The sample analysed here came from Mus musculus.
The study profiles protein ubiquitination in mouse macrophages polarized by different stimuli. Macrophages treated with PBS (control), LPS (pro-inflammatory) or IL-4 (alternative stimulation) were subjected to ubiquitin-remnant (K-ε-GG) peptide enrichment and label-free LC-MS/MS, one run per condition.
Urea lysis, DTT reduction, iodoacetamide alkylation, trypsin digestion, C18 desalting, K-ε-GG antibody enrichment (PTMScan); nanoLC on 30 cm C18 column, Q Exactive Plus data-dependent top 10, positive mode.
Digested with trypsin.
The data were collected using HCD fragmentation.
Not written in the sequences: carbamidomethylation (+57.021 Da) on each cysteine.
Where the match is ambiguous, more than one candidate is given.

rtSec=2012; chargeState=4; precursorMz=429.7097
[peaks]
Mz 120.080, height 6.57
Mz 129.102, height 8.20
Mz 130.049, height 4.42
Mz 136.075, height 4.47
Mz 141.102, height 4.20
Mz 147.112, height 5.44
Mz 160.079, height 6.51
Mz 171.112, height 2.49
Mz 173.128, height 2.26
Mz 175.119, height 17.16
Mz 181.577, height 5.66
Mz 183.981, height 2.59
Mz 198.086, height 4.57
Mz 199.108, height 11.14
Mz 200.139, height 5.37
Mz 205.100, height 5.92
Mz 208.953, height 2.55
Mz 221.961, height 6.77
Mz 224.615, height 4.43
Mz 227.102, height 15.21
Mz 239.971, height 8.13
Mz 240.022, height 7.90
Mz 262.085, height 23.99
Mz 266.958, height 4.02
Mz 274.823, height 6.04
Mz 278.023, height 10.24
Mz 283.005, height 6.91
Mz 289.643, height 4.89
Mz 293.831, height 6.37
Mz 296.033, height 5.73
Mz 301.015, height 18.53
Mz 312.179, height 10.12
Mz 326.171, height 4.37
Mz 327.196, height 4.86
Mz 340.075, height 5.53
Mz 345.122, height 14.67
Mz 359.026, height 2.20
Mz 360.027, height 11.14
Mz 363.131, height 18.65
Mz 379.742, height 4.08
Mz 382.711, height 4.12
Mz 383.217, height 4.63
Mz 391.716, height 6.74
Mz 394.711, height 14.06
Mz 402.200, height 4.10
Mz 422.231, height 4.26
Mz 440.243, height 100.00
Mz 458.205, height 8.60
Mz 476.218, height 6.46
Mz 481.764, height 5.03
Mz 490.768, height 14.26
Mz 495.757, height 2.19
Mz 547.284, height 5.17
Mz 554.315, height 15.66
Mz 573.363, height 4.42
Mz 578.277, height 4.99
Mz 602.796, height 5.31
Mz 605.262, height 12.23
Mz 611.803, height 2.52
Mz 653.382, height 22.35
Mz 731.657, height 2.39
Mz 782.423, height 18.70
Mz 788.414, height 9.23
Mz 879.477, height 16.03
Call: M[Oxidation]NTLEMTPEVK[GG]HR
ID confidence: 0.99
Other possibilities: n/a
Mods: oxidation on M1 and a diglycine remnant of ubiquitin on K11 | Chemical formula: C70H118N22O24S2 | Calculated monoisotopic mass: 1714.8131 Da | Share of listed intensity explained: 62% | Bond coverage: 11 of 12 | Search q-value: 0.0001 | Source protein: Heme oxygenase 1 (Hmox1, P14901) | Species: Mus musculus
What each peak is: 440.24 is y_6(2+), 262.09 is b_2, 653.38 is y_4, 782.42 is y_5, 363.13 is b_3, 175.12 is y_1, 879.48 is y_6, 554.32 is y_3, 227.10 is PE internal, 345.12 is b_3-H2O, 490.77 is y_7(2+), 605.26 is b_5, 199.11 is TP internal, 312.18 is y_2, 458.21 is b_4-H2O, 391.72 is y_5(2+), 476.22 is b_4, 293.83 is y_6(3+), 547.28 is y_8-H2O(2+), 481.76 is y_7-H2O(2+), 327.20 is y_4(2+), 198.09 is b_2-CH4SO, 326.17 is PEV internal, 382.71 is y_5-H2O(2+), 611.80 is y_9-H2O(2+), 171.11 is TP-CO internal